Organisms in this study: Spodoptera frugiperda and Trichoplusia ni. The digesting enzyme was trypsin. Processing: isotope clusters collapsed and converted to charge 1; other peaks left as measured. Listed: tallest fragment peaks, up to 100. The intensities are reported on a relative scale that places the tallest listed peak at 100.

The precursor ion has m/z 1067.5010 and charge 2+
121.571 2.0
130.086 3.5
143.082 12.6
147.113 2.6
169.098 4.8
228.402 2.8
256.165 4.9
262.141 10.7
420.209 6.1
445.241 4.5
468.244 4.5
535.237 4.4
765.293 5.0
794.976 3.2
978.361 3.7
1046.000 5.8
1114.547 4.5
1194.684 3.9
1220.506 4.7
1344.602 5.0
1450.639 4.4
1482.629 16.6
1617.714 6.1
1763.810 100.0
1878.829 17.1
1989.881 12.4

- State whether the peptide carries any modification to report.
  Yes. The peptide carries the following: carbamylation on the N-terminus.

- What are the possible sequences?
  {"(carb)-VIDPALYVSRPDDDDSADK": "85%"}

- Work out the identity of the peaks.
  130.086 = y1-NH3, 143.082 = b1, 147.113 = y1, 169.098 = int(PA), 256.165 = b2, 262.141 = y2, 420.209 = y4, 468.244 = b4, 535.237 = y5, 765.293 = y7, 1220.506 = y11, 1482.629 = y13, 1763.810 = y16, 1878.829 = y17

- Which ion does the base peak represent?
  The peak at m/z 1763.810 is y16: the last 16 residues (PALYVSRPDDDDSADK), charge 1+.

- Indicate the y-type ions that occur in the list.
  y1, y2, y4, y5, y7, y11, y13, y16 and y17.